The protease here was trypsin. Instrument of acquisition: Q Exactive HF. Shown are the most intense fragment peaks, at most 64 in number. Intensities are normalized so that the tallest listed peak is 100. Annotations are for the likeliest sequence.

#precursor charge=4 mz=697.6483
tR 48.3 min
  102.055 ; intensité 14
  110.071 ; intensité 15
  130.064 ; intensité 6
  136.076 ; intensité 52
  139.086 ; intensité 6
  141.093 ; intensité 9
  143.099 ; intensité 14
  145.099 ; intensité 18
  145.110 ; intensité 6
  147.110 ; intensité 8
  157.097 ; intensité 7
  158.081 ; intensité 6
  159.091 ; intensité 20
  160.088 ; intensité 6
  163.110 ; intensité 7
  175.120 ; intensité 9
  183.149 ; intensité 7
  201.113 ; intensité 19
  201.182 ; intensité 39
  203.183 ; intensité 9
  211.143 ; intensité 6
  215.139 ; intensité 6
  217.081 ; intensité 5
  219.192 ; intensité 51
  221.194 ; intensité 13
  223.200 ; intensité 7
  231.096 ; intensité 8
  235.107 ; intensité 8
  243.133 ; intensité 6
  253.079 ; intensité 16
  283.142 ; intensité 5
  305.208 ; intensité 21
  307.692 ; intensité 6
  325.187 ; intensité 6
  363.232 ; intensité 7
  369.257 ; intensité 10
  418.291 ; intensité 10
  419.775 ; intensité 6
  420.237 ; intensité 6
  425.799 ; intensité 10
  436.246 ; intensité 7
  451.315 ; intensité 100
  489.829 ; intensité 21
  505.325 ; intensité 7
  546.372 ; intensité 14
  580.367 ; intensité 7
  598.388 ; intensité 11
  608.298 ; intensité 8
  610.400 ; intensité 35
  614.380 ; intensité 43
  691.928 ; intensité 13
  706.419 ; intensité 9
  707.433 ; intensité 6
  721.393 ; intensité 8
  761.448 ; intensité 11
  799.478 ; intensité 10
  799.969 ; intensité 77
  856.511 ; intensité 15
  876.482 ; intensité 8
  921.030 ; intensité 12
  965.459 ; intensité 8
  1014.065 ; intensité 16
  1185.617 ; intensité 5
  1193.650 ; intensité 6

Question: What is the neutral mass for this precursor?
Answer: It comes to 2786.564 Da, via (m/z − 1.00728) × 4.

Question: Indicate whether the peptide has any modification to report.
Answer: Yes. Present: an iTRAQ 8-plex tag on the N-terminus, an iTRAQ 8-plex tag on K1 and an iTRAQ 8-plex tag on K15.

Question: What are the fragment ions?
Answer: y1 +K(itraq8) at 451.315 | y2 +Y at 614.380 | y2²⁺ at 307.692 | y3 +F at 761.448 | y4 +D at 876.482 | b1²⁺ +(itraq8)-K(itraq8) at 369.257 | b2²⁺ +L at 425.799 | b3²⁺ +Q at 489.829 | b4²⁺ +L at 546.372 | b5²⁺ +Q at 610.400 | b6²⁺ +Y at 691.928 | b8²⁺ +TD at 799.969 | b9²⁺ +L at 856.511 | b10²⁺ +E at 921.030 | b12²⁺ +AD at 1014.065 | int LE-CO at 215.139 | int TD at 217.081 | int LE at 243.133 | Imm-E at 102.055 | Imm-Y at 136.076

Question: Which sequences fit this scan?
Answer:
#1 (itraq8)-K(itraq8)LQLQYTDLEADFYK(itraq8) | near certain